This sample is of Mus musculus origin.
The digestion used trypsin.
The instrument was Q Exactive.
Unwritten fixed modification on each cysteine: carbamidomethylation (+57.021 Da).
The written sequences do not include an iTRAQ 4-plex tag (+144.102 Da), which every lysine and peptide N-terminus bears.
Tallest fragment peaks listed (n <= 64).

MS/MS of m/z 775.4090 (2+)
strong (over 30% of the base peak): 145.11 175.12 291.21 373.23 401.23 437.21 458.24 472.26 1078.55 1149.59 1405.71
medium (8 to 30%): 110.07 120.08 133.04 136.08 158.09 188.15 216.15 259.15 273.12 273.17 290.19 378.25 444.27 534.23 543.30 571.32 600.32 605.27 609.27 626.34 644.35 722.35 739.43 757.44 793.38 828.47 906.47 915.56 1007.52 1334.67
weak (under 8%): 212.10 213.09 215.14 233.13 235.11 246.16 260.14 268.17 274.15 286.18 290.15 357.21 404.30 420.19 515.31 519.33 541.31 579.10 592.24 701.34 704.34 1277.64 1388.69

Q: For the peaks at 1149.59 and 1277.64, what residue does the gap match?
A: The observed gap, 128.05, agrees with the residue mass of glutamine (Q), 128.06.

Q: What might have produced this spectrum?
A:
1) AGQAATLALGDFDR (99%)

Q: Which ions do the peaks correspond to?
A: 175.12 [y1], 290.15 [y2], 437.21 [y3], 609.27 [y5], 722.35 [y6], 793.38 [y7], 906.47 [y8], 1007.52 [y9], 1078.55 [y10], 1149.59 [y11], 1277.64 [y12], 1334.67 [y13], 216.15 [b1], 273.17 [b2], 401.23 [b3], 472.26 [b4], 543.30 [b5], 644.35 [b6], 757.44 [b7], 828.47 [b8], 158.09 [y1-17], 273.12 [y2-17], 420.19 [y3-17], 534.23 [y4-18], 592.24 [y5-17], 626.34 [b6-18], 739.43 [b7-18], 188.15 [a1], 373.23 [a3], 444.27 [a4], 515.31 [a5], 215.14 [internal TL], 268.17 [internal ATL-18], 286.18 [internal ATL], 357.21 [internal AATL], 120.08 [imm F], 145.11 [whole tag]

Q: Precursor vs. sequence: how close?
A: +1.1 ppm, based on a calculated m/z of 775.4082.